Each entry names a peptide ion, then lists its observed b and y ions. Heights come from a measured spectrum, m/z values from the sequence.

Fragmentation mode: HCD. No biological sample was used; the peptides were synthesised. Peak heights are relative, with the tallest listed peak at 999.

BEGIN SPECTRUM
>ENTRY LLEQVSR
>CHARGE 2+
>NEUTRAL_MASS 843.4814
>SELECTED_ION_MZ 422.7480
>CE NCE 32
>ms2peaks
{175.119, 80} "y1";{227.175, 150} "b2";{262.151, 120} "y2";{361.219, 120} "y3";{489.278, 300} "y4";
{618.321, 999} "y5";{731.405, 320} "y6"
END SPECTRUM

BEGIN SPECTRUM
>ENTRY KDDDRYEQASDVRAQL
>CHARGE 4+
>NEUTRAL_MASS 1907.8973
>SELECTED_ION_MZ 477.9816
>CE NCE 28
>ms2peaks
{132.102, 280} "y1";{244.129, 30} "b2";{315.646, 20} "b5^2";{350.821, 50} "b8^3";{359.156, 40} "b3";
{374.500, 20} "b9^3";{394.717, 10} "y7^2";{397.177, 30} "b6^2";{403.511, 50} "b10^3";{461.699, 210} "b7^2";
{487.299, 140} "y4";{525.728, 659} "b8^2";{526.910, 110} "b13^3";{550.589, 110} "b14^3";{561.247, 549} "b9^2";
{586.367, 140} "y5";{593.275, 999} "b15^3";{594.275, 170} "y15^3";{604.763, 70} "b10^2";{662.276, 360} "b11^2";
{701.394, 200} "y6";{788.426, 70} "y7";{922.390, 20} "b7"
END SPECTRUM

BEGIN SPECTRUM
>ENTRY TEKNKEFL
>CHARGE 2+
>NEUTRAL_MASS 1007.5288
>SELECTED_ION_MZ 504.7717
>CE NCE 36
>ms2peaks
{132.102, 579} "y1";{231.098, 669} "b2";{279.170, 999} "y2";{365.690, 400} "b6^2";{473.235, 310} "b4";
{536.308, 350} "y4";{650.351, 370} "y5";{730.373, 480} "b6";{778.446, 749} "y6"
END SPECTRUM

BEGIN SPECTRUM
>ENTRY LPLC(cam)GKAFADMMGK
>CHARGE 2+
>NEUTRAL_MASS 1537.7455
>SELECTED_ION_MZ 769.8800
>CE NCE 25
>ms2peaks
{147.113, 80} "y1";{204.134, 210} "y2";{211.144, 160} "b2";{324.228, 50} "b3";{335.175, 130} "y3";
{466.215, 210} "y4";{484.259, 110} "b4";{541.280, 30} "b5";{581.242, 50} "y5";{602.796, 40} "b11^2";
{608.270, 150} "y11^2";{652.279, 80} "y6";{664.812, 210} "y12^2";{668.317, 40} "b12^2";{669.375, 90} "b6";
{713.338, 999} "y13^2";{740.412, 70} "b7";{799.348, 70} "y7";{870.385, 140} "y8";{887.481, 30} "b8";
{958.518, 110} "b9";{998.480, 50} "y9";{1055.501, 190} "y10";{1073.545, 110} "b10";{1204.585, 70} "b11";
{1215.532, 170} "y11";{1328.616, 110} "y12";{1335.626, 120} "b12";{1392.647, 40} "b13"
END SPECTRUM

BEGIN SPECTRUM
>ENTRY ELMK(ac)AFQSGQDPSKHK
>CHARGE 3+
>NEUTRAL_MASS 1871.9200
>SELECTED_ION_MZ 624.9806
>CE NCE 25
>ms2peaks
{147.113, 20} "y1";{243.134, 100} "b2";{284.172, 30} "y2";{298.679, 60} "y5^2";{448.733, 30} "y8^2";
{492.249, 80} "y9^2";{544.280, 509} "b4";{556.278, 100} "y10^2";{596.352, 80} "y5";{615.317, 20} "b5";
{629.812, 480} "y11^2";{665.331, 999} "y12^2";{711.378, 20} "y6";{750.384, 509} "y13^2";{815.904, 529} "y14^2";
{872.446, 10} "y15^2";{983.490, 30} "y9"
END SPECTRUM

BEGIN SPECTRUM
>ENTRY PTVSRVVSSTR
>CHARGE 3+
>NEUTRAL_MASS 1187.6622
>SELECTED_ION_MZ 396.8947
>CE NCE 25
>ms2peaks
{175.119, 10} "y1";{199.108, 40} "b2";{320.692, 20} "b6^2";{446.254, 90} "y8^2";{450.231, 40} "y4";
{495.788, 480} "y9^2";{546.312, 999} "y10^2";{549.299, 20} "y5"
END SPECTRUM

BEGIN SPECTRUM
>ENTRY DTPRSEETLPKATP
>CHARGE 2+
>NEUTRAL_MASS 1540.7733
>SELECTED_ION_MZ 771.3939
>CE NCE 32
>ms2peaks
{116.071, 190} "y1";{217.082, 30} "b2";{217.118, 140} "y2";{416.250, 30} "y4";{458.704, 40} "b8^2";
{470.236, 20} "b4";{513.303, 150} "y5";{515.246, 30} "b9^2";{563.772, 20} "b10^2";{627.820, 20} "b11^2";
{663.338, 589} "b12^2";{686.310, 40} "b6";{713.862, 629} "b13^2";{815.353, 90} "b7";{916.401, 200} "b8";
{1029.485, 999} "b9";{1126.537, 10} "b10";{1254.632, 60} "b11";{1325.670, 30} "b12"
END SPECTRUM

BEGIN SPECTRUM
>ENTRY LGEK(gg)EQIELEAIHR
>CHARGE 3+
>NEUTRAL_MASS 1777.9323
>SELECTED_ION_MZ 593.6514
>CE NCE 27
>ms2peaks
{171.113, 150} "b2";{175.119, 210} "y1";{213.135, 30} "y3^2";{248.653, 80} "y4^2";{300.155, 90} "b3";
{312.178, 270} "y2";{313.174, 90} "y5^2";{369.716, 240} "y6^2";{400.201, 230} "b6^2";{425.262, 240} "y3";
{434.238, 230} "y7^2";{456.743, 100} "b7^2";{490.780, 120} "y8^2";{496.299, 629} "y4";{521.264, 200} "b8^2";
{542.293, 100} "b4";{554.809, 50} "y9^2";{577.806, 90} "b9^2";{625.342, 999} "y5";{642.328, 120} "b10^2";
{671.336, 120} "b5";{738.426, 899} "y6";{740.399, 200} "y11^2";{799.394, 729} "b6";{804.921, 130} "y12^2";
{833.431, 519} "y13^2";{867.468, 739} "y7";{912.479, 300} "b7";{980.552, 200} "y8";{1041.521, 350} "b8";
{1154.605, 60} "b9";{1283.648, 50} "b10";{1354.685, 50} "b11"
END SPECTRUM

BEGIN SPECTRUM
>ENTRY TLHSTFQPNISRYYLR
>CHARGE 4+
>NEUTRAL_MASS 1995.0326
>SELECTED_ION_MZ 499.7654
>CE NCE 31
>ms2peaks
{175.119, 90} "y1";{215.139, 20} "b2";{344.177, 20} "b6^2";{352.198, 50} "b3";{394.552, 50} "y9^3";
{429.235, 40} "y6^2";{439.230, 40} "b4";{485.777, 80} "y7^2";{540.278, 70} "b5";{542.799, 120} "y8^2";
{591.325, 999} "y9^2";{614.330, 10} "y4";{655.354, 60} "y10^2";{687.346, 50} "b6";{815.405, 40} "b7"
END SPECTRUM

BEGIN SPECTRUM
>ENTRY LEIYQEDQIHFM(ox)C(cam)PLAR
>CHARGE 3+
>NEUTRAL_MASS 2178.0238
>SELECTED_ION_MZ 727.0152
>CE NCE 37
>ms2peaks
{175.119, 170} "y1";{243.134, 999} "b2";{246.156, 50} "y2";{356.218, 90} "b3";{359.240, 20} "y3";
{456.293, 180} "y4";{524.247, 130} "y8^2";{580.789, 20} "y9^2";{616.324, 160} "y5";{702.332, 30} "y11^2";
{763.359, 80} "y6";{766.853, 60} "y12^2";{830.882, 20} "y13^2";{910.427, 160} "y7";{912.414, 70} "y14^2";
{1033.477, 20} "y16^2";{1047.486, 170} "y8";{1160.570, 40} "y9";{1288.629, 20} "y10"
END SPECTRUM